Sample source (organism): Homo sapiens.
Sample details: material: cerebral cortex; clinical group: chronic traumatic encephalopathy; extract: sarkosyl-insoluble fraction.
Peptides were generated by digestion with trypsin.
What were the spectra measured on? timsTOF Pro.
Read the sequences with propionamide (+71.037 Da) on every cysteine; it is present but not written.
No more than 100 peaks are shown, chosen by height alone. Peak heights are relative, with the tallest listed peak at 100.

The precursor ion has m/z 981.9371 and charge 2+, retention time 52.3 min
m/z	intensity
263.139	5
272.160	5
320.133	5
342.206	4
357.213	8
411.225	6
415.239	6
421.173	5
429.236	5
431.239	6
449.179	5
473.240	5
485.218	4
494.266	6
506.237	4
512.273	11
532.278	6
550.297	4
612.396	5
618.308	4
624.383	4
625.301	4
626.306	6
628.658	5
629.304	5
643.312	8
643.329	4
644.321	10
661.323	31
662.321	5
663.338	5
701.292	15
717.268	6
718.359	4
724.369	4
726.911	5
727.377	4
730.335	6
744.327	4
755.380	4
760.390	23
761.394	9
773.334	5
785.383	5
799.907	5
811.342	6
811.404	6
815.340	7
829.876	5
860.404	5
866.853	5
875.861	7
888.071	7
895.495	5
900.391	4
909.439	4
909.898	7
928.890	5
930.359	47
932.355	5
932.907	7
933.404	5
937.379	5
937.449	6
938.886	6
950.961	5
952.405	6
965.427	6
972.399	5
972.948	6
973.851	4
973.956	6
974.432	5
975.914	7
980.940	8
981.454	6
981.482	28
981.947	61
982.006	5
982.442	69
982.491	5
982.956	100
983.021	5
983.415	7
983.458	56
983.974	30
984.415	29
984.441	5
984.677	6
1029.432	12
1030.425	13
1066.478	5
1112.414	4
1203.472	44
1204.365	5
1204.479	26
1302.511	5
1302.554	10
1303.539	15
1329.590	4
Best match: VLESTMVCVDNSEYM[+15.9949]R, probability 99%
Formula: C80H131N21O30S3; Monoisotopic mass: 1961.8533 Da; Matched intensity: 27%; Protein match: 26S proteasome non-ATPase regulatory subunit 4 (PSMD4, P55036); Protein positions: 2-17; Species: Homo sapiens; Residues the ladder does not order: V1-L2, T5-M6, S12-E13, Y14-R16
Fragment matches: 342.206 [b3]; 411.225 [b4-H2O]; 429.236 [b4]; 485.218 [y3]; 512.273 [b5-H2O]; 643.312 [b6-H2O]; 661.323 [b6]; 662.321 [b6+i]; 701.292 [y5]; 760.390 [b7]; 761.394 [b7+i]; 811.342 [y13(2+)]; 815.340 [y6]; 866.853 [y14-H2O(2+)]; 875.861 [y14(2+)]; 930.359 [y7]; 972.948 [precursor-H2O(2+)]; 1029.432 [y8]; 1203.472 [y9]; 1204.479 [y9+i]; 1302.554 [y10]